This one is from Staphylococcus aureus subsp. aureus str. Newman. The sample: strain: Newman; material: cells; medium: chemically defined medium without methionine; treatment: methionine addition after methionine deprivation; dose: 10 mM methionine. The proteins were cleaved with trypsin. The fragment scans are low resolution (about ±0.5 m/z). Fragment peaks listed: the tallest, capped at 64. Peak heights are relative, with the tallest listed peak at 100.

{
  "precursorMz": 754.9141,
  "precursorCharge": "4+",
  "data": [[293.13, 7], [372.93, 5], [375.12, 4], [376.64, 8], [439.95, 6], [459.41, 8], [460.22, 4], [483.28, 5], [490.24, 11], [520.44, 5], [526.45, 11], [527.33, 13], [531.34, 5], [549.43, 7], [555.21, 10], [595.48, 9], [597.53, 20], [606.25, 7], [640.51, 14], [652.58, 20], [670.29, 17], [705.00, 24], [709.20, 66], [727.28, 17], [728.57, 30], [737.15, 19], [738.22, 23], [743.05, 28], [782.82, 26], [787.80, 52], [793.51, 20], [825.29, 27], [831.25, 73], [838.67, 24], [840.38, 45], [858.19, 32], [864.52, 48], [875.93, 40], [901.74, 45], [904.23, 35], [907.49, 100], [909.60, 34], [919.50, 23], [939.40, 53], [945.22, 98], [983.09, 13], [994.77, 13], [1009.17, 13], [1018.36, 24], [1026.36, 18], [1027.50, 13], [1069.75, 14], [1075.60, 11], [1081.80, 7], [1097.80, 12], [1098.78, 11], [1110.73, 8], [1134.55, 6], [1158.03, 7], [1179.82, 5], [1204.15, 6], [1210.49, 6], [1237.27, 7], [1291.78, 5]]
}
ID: ALIEVLQSKDIQDFINEKYNGAVIPAK, very high, 99%
Molecular formula: C137H222N34O42 | Monoisotopic mass: 3015.6281 Da | Intensity explained: 45% | Bond coverage: 15 of 26 | From protein: Lipoprotein (NWMN_0782, A0A0H3K6X5) | Location: 247-273 | Taxon: Staphylococcus aureus | Stretches of unproven order: A1-L2, Q7-K9, E17-A22, V23-I24, P25-K27
Explained peaks: b5 = 526.45 | y5 = 527.33 | b10^2 = 549.43 | y11^2 = 595.48 | y12^2 = 652.58 | b12^2 = 670.29 | y13^2 = 709.20 | b13^2 = 727.28 | y14^2 = 782.82 | y21^3 = 793.51 | y15^2 = 840.38 | y23^3 = 864.52 | b24^3 = 901.74 | y16^2 = 904.23 | y24^3 = 907.49 | y25^3 = 945.22 | y18-H2O^2 = 1009.17 | y18^2 = 1018.36 | b10 = 1097.80